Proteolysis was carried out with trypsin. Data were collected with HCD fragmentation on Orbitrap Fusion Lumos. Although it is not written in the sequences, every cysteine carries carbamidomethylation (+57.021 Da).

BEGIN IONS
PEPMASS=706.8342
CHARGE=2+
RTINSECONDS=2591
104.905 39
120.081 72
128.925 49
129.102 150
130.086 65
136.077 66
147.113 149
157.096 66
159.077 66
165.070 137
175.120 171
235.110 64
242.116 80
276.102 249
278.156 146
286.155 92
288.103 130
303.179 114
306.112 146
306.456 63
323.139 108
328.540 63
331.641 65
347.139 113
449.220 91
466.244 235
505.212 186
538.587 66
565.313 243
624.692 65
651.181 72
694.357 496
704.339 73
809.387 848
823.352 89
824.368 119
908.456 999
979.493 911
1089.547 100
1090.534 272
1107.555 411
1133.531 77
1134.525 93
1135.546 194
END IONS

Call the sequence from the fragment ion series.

The precursor sits at m/z 706.8342 with charge 2+, so the neutral mass is 1411.654 Da.

y-ion series, C-terminus onward, starting at 19.018 (water plus a proton):
y1 175.120: +156.102 = R
y2 303.179: +128.059 = Q
y3 466.244: +163.065 = Y
y4 565.313: +99.069 = V
y5 694.357: +129.044 = E
y6 809.387: +115.030 = D
y7 908.456: +99.069 = V
y8 979.493: +71.037 = A
y9 1107.555: +128.062 = Q
Last y ion to whole peptide (MH+): 305.11 = a gap of unknown composition

b series read N-terminus first; origin at a proton (1.007):
b2 159.077: +158.070 = a gap, perhaps A + S, or G + T
b3 306.112: +147.035 = M(+15.99)
b5 505.212: +199.100 = a gap, perhaps A + Q

From these steps alone: <158.070>M(ox)QAVDEVYQR.

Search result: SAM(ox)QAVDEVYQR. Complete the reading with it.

158.070 Da is SA, whose residues add up to 158.069.
Whole peptide: calculated 1411.640 Da, measured 1411.654.

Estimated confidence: 0.99
Peak annotations:
| m/z | ion |
|---|---|
| 136.08 | Y immonium |
| 159.08 | b2+ |
| 175.12 | y1+ |
| 242.12 | b3-CH4SO+ |
| 276.10 | internal M(ox)Q |
| 286.16 | y2-NH3+ |
| 288.10 | b3-H2O+ |
| 303.18 | y2+ |
| 306.11 | b3+ |
| 347.14 | internal AM(ox)Q |
| 449.22 | y3-NH3+ |
| 466.24 | y3+ |
| 505.21 | b5+ |
| 565.31 | y4+ |
| 694.36 | y5+ |
| 809.39 | y6+ |
| 908.46 | y7+ |
| 979.49 | y8+ |
| 1089.55 | y9-H2O+ |
| 1090.53 | y9-NH3+ |
| 1107.56 | y9+ |